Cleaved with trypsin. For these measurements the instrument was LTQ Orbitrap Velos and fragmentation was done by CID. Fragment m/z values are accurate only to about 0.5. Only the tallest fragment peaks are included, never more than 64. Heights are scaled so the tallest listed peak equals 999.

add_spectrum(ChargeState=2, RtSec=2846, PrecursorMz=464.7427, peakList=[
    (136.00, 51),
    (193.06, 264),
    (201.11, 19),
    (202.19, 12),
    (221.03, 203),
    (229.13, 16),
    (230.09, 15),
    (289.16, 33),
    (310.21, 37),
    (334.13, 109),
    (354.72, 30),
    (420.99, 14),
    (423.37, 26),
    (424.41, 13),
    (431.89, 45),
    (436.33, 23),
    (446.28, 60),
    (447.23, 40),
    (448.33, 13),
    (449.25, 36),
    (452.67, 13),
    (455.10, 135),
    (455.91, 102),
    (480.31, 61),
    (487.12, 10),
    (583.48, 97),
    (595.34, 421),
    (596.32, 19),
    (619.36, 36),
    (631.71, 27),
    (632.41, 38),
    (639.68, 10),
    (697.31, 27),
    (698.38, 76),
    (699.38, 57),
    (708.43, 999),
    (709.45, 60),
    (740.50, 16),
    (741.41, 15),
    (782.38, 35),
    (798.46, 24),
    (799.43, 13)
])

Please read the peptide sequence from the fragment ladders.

The precursor appears at m/z 464.7427 with charge 2+; its neutral mass is 927.471 Da.

y ladder from the C-terminus, baseline water + proton = 19.018:
y2 310.21: +291.19 = a gap consistent with K/Q + Y
y3 423.37: +113.16 = L/I
y4 480.31: +56.94 = G
y5 595.34: +115.03 = D
y6 708.43: +113.09 = L/I
From the last y ion to the intact peptide (MH+): 220.05 = a gap consistent with G + Y

b series, N-terminal residue first, counted from a proton (1.007):
b2 221.03: +220.02 = a gap consistent with G + Y
b3 334.13: +113.10 = L/I
b4 449.25: +115.12 = D
b6 619.36: +170.11 = a gap consistent with A + V, or G + L/I
b7 782.38: +163.02 = Y
Delta (MH+ - H2O - last b): 128.09 = K/Q

From these steps alone: <gap 220.02>LDGLY(K/Q). Leu and Ile weigh the same, so both are written L.

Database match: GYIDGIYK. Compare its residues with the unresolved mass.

220.02: GY, 220.085 by calculation
Whole peptide: calculated 927.470 Da, measured 927.471.

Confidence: 0.99
Peaks accounted for: 136.00: Imm-Y, 193.06: a2, 221.03: b2, 289.16: y5-18(2+), 310.21: y2, 334.13: b3, 354.72: y6(2+), 423.37: y3, 436.33: y7(2+), 449.25: b4, 480.31: y4, 595.34: y5, 596.32: y5 M+1, 619.36: b6, 708.43: y6, 709.45: y6 M+1, 782.38: b7